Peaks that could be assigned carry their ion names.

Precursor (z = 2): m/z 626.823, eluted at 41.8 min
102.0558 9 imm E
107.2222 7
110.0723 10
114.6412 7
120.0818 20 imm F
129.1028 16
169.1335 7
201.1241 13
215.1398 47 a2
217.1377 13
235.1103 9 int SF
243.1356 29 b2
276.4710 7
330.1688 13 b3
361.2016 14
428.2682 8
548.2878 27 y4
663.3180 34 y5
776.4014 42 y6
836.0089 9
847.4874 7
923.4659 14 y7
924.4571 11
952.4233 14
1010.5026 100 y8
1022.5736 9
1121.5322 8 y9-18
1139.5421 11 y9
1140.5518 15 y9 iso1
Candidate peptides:
#1 LESFLDMLRE	99%
Chemical formula: C55H89N13O18S; Calculated mass: 1251.6169 Da; Share of listed intensity explained: 71%; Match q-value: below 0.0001; Protein: 2-hydroxyglutaryl-CoA dehydratase, D-component protein (DEACI_0127, A0A8S0WVD0); Position in protein: 326-335; Species: Acididesulfobacillus acetoxydans; Neutral mass: 1251.631 Da; Stretches of unproven order: M7-E10

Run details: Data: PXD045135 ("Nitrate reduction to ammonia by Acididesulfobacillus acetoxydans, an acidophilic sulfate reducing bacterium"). The specimen is from Acididesulfobacillus acetoxydans. Recorded for this sample: strain: DSM 29876; material: cells; medium: anoxic basal medium with glycerol and yeast extract; time: mid-exponential phase; treatment: nitrate as electron acceptor (20 mM nitrate). Peptides were generated by digestion with trypsin. Data were collected with HCD fragmentation on Orbitrap Exploris 480.